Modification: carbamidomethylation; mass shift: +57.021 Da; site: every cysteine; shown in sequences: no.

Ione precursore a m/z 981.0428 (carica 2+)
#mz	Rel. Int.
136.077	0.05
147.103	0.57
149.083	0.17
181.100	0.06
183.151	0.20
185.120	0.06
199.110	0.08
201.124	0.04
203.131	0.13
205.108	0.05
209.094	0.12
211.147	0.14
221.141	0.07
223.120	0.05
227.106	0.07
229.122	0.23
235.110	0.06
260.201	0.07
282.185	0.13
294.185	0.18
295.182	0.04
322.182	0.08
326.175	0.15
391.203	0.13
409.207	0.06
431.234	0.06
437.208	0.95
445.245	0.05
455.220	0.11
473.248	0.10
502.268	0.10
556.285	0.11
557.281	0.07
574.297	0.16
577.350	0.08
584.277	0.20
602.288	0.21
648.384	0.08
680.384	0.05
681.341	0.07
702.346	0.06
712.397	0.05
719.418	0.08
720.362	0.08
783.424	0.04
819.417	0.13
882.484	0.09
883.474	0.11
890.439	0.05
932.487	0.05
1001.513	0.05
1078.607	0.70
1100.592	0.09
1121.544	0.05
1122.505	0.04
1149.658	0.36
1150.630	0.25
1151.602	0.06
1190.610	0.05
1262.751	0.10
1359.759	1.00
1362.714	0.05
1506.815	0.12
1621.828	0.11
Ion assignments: 260.201 is y2 +LK; 577.350 is y5 +SMV; 648.384 is y6 +A; 719.418 is y7 +A; 882.484 is y8 +Y; 1078.607 is y10 +PV; 1149.658 is y11 +A; 1262.751 is y12 +I; 1359.759 is y13 +P; 680.384 is y13^2+; 227.106 is b2 +EP; 455.220 is b4 +ID; 602.288 is b5 +F; 883.474 is b8 +PIA; 209.094 is b2-H2O; 322.182 is b3-H2O; 437.208 is b4-H2O; 584.277 is b5-H2O; 681.341 is b6-H2O; 199.110 is a2; 183.151 is int. PI-CO; 201.124 is int. ID-CO; 211.147 is int. PI; 229.122 is int. ID; 235.110 is int. YA; 282.185 is int. PIA; 326.175 is int. PID; 431.234 is int. APVY; 473.248 is int. PIDF; 502.268 is int. PVYAA; 136.077 is imm. Y
Best match: EPIDFPIAPVYAASMVLK (high)
Precursor mass error: +16.9 ppm
Share of listed intensity explained: 64%
Cleavages seen: 11 of 17
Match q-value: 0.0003
From protein: Acetyl-CoA acetyltransferase, mitochondrial (ACAT1, P24752)
Species: Homo sapiens
Cleavage: one end was not made by the enzyme
Stretches of unproven order: E1-P2, I3-D4, P9-V10, S14-V16, L17-K18

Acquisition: The sample was prepared from Homo sapiens. Sample conditions: strain: HK-2; material: cells; treatment: sodium oxalate. Proteins were digested with trypsin. Spectra were recorded on Q Exactive using HCD fragmentation.